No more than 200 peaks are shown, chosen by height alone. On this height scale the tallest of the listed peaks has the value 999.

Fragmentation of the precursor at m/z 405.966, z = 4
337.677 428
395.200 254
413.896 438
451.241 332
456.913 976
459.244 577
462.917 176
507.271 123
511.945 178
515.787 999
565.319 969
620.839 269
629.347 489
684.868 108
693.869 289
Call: SFEQVLKDIDRDR
Assignment confidence: very strong, 99%
Mods: none | Chemical formula: C69H113N21O24 | Matched intensity: 74% | Cleavages seen: 8 of 12 | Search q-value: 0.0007 | Neutral mass: 1619.835 Da
Assignments:
337.677  y5++
395.200  y6++
459.244  y7++
462.917  y11+++
507.271  y8-NH3++
511.945  y12+++
515.787  y8++
565.319  y9++
620.839  y10-NH3++
629.347  y10++
684.868  y11-H2O++
693.869  y11++

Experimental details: Species of origin: Arabidopsis thaliana. Sample details: material: rosette leaf, StrepTactin affinity eluate. Enzymatic digestion was performed using trypsin. These spectra were measured on Q Exactive.